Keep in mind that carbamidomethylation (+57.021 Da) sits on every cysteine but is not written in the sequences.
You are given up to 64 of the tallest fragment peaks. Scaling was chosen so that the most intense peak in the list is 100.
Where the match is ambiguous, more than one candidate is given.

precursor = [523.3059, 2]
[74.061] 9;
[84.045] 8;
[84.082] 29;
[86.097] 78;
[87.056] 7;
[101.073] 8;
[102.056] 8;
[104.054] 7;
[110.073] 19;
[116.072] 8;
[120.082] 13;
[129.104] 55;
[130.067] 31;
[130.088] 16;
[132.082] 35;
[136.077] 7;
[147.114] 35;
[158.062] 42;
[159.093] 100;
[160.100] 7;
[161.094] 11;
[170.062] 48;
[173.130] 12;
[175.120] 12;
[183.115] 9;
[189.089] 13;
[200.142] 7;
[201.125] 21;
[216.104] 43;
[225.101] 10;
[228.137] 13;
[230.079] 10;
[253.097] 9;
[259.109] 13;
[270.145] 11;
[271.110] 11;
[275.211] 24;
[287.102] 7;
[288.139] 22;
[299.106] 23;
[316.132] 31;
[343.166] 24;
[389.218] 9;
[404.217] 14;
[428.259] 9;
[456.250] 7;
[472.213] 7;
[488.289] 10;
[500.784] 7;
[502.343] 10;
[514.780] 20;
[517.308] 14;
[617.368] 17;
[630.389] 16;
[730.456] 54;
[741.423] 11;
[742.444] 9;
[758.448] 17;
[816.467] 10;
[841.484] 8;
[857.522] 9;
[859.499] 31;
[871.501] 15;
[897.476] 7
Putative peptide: STVQILGAEK 0.99
Molecular formula: C45H80N12O16
Share of listed intensity explained: 30%
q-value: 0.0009
Neutral mass: 1044.597 Da
Specificity: one end was not made by the enzyme
Residues whose order the peaks leave open: S1-T2, G7-E9
Peak assignments: {"Imm-L/I": 86.097, "y1-H2O": 129.104, "y1": 147.114, "Imm-K-NH3": 84.082, "y7": 758.448, "y6": 630.389, "y1-NH3": 130.088, "y4": 404.217, "y5": 517.308, "b2": 189.089, "b3-H2O": 270.145, "y7-NH3": 741.423, "a2": 161.094, "y8": 857.522, "Imm-T": 74.061, "Imm-E-H2O": 84.045, "Imm-Q": 101.073, "Imm-E": 102.056}

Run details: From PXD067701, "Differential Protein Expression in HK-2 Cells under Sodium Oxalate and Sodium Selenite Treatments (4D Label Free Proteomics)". In terms of species, the sample is from Homo sapiens. The sample: strain: HK-2; material: cells. Enzyme: trypsin. MS2 spectra: HCD, acquired on Q Exactive.